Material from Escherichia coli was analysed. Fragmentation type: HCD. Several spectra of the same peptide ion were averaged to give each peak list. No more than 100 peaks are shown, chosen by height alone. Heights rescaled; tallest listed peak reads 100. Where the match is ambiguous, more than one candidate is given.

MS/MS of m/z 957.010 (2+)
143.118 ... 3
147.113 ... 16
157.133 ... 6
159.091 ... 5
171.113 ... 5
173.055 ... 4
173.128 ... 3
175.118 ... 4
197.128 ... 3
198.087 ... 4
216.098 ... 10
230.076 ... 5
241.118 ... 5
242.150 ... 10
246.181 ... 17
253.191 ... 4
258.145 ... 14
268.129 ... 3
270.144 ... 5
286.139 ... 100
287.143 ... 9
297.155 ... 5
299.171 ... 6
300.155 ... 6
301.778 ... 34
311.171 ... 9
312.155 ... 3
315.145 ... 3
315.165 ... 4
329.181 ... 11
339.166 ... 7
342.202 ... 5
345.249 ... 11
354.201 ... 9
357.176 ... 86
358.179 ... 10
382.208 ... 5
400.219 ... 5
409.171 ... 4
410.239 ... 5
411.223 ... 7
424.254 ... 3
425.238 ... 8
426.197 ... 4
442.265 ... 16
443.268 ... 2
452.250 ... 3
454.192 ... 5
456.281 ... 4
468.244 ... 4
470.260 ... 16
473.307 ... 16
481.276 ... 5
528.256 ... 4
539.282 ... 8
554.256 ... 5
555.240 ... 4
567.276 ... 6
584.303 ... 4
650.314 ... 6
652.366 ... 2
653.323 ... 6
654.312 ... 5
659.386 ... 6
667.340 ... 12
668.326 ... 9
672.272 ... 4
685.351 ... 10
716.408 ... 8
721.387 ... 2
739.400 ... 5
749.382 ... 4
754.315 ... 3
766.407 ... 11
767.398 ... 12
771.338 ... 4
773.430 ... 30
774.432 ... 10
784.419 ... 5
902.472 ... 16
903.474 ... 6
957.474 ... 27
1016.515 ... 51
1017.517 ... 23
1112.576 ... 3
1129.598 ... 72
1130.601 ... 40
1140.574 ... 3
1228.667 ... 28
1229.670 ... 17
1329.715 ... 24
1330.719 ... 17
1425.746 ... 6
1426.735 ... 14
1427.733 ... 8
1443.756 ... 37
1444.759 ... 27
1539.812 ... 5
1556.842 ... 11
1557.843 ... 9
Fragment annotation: y1 = 147.113, y2 = 246.181, y3 = 345.249, y4 = 473.307, y5 = 659.386, y6 = 716.408, y7 = 773.430, y8 = 902.472, y9 = 1016.515, y10 = 1129.598, y11 = 1228.667, y12 = 1329.715, y13 = 1443.756, y14 = 1556.842, b2 = 173.055, b3 = 286.139, b4 = 357.176, b5 = 470.260, b6 = 584.303, b7 = 685.351, b8 = 784.419, y4-NH3 = 456.281, y10-NH3 = 1112.576, y13-H2O = 1425.746, y13-NH3 = 1426.735, y14-NH3 = 1539.812, b3-H2O = 268.129, b4-H2O = 339.166, b5-H2O = 452.250, b6-NH3 = 567.276, b7-H2O = 667.340, b7-NH3 = 668.326, b8-H2O = 766.407, b8-NH3 = 767.398, a3 = 258.145, a4 = 329.181, a5 = 442.265, internal-GL-CO = 143.118, internal-GL = 171.113, internal-NT-H2O = 198.087, internal-NT = 216.098, internal-GLA = 242.150, internal-NTV-H2O = 297.155, internal-ALN = 299.171, internal-WQ = 315.145, internal-NTV = 315.165, internal-ALNT = 400.219, immonium W = 159.091, b3 isotope = 287.143, b4 isotope = 358.179, a5 isotope = 443.268, y7 isotope = 774.432, y8 isotope = 903.474, y9 isotope = 1017.517, y10 isotope = 1130.601, y11 isotope = 1229.670, y12 isotope = 1330.719, y13-NH3 isotope = 1427.733, y13 isotope = 1444.759, y14 isotope = 1557.843
First choice: DGLALNTVINEGGWQVVK
Probability: 0.99
Matched intensity: 80%
Backbone bonds with an ion: 16 of 17
Order not shown by the fragments: D1-G2